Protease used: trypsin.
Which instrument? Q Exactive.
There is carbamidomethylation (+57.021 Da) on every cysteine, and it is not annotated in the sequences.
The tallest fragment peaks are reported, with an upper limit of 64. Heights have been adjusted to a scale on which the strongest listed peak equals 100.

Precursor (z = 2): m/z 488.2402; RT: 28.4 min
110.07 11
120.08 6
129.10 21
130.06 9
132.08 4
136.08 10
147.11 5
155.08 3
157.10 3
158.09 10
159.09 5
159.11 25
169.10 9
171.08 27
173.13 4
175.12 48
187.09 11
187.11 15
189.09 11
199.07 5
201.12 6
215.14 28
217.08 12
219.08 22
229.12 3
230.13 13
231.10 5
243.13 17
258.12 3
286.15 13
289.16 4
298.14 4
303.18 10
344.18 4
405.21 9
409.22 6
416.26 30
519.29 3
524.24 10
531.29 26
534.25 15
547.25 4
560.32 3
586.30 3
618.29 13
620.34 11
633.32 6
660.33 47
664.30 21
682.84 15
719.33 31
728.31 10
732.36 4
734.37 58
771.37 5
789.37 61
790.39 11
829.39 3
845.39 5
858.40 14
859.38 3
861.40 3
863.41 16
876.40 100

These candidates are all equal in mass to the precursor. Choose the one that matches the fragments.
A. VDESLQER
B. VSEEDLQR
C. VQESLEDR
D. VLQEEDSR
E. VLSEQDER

It's B: VSEEDLQR. Counting the matched b and y ions gives 2 for A, 8 for B, 2 for C, 2 for D and 3 for E.

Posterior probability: 0.99
Fragment annotation: y1-NH3 = 158.09 | a2 = 159.11 | b2-H2O = 169.10 | y1 = 175.12 | b2 = 187.11 | internal-SE-CO = 189.09 | internal-SE-H2O = 199.07 | internal-DL-CO = 201.12 | internal-SE = 217.08 | internal-DL = 229.12 | y2-NH3 = 286.15 | b3-H2O = 298.14 | y2 = 303.18 | y3 = 416.26 | y4 = 531.29 | y5 = 660.33 | y6-H2O = 771.37 | y6 = 789.37 | y7-H2O = 858.40 | y7-NH3 = 859.38 | y7 = 876.40